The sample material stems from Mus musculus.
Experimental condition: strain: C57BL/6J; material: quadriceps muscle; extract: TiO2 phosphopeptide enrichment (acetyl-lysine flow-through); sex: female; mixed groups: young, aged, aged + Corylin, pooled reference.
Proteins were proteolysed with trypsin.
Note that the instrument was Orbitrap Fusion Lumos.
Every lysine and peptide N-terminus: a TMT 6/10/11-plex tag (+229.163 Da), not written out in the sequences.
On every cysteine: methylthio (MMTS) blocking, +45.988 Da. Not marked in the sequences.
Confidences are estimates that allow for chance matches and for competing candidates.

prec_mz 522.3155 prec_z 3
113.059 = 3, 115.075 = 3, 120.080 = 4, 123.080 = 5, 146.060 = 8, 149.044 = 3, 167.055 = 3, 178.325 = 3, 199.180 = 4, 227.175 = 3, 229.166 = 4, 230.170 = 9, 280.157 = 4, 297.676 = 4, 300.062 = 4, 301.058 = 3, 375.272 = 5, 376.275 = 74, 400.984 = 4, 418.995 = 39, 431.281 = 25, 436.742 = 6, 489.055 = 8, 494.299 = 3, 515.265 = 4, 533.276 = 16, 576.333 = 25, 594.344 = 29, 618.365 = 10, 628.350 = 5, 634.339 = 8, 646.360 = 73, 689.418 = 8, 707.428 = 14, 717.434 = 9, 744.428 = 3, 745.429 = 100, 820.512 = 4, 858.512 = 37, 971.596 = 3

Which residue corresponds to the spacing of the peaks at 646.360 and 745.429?
For a gap of 99.069, the match is valine (V), with residue mass 99.068.

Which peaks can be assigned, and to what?
376.275 is y_1 | 594.344 is y_2 | 297.676 is y_2(2+) | 707.428 is y_3 | 820.512 is y_4 | 533.276 is b_3 | 646.360 is b_4 | 745.429 is b_5 | 858.512 is b_6 | 971.596 is b_7 | 576.333 is y_2-H2O | 689.418 is y_3-H2O | 515.265 is b_3-H2O | 628.350 is b_4-H2O | 618.365 is a_4 | 717.434 is a_5 | 199.180 is internal-IL-CO | 227.175 is internal-IL | 230.170 is whole tag

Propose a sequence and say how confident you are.
DTSLVILW[Dioxidation]K (prob. 90%)

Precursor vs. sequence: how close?
Computed m/z 522.3165, giving -2.0 ppm error.